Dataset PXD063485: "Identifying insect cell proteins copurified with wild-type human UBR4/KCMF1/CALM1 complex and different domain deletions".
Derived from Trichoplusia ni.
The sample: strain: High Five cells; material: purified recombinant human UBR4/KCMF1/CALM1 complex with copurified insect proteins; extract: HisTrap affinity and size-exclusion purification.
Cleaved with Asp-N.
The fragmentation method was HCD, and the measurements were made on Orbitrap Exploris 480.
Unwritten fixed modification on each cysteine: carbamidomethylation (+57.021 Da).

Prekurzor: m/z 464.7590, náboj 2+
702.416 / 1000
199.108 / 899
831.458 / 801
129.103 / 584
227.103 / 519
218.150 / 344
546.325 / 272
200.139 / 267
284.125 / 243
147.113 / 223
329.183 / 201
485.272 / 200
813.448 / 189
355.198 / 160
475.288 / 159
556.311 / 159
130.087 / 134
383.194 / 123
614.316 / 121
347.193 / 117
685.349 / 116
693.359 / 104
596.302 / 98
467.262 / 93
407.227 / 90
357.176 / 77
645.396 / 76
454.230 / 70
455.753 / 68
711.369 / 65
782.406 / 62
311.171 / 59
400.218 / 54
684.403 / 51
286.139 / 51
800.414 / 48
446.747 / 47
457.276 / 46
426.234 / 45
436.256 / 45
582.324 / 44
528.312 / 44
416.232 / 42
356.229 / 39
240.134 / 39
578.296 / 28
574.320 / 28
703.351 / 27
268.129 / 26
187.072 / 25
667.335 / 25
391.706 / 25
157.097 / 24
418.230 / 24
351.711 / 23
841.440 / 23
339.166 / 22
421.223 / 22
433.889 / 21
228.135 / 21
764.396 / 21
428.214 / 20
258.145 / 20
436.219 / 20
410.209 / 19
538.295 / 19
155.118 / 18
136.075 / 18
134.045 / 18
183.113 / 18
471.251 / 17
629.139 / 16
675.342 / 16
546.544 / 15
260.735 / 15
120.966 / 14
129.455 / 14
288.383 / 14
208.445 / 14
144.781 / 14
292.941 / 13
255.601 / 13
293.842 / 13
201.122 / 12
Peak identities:
m/z 147.113: y1 +K
m/z 218.150: y2 +A
m/z 347.193: y3 +E
m/z 475.288: y4 +K
m/z 546.325: y5 +A
m/z 645.396: y6 +V
m/z 702.416: y7 +G
m/z 351.711: y7^2
m/z 831.458: y8 +E
m/z 416.232: y8^2
m/z 227.103: b2 +PE
m/z 284.125: b3 +G
m/z 383.194: b4 +V
m/z 454.230: b5 +A
m/z 582.324: b6 +K
m/z 711.369: b7 +E
m/z 782.406: b8 +A
m/z 391.706: b8^2
m/z 129.103: y1-H2O
m/z 130.087: y1-NH3
m/z 200.139: y2-H2O
m/z 201.122: y2-NH3
m/z 329.183: y3-H2O
m/z 457.276: y4-H2O
m/z 528.312: y5-H2O
m/z 684.403: y7-H2O
m/z 813.448: y8-H2O
m/z 407.227: y8-H2O^2
m/z 436.219: b5-H2O
m/z 693.359: b7-H2O
m/z 764.396: b8-H2O
m/z 199.108: a2
m/z 355.198: a4
m/z 426.234: a5
m/z 455.753: precursor-H2O^2
m/z 157.097: internal GV
m/z 187.072: internal EG
m/z 228.135: internal GVA
m/z 240.134: internal KE-H2O
m/z 258.145: internal KE
m/z 268.129: internal EGV-H2O
m/z 286.139: internal EGV
m/z 356.229: internal GVAK
m/z 357.176: internal EGVA
m/z 400.218: internal AKEA
Sequence: PEGVAKEAK (secure)
Elemental formula: C40H69N11O14; Precursor mass error: +1.0 ppm; Share of listed intensity explained: 83%; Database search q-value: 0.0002; Protein: Protein 4.1 homolog isoform X1 (LOC113494423, A0A7E5VJS5)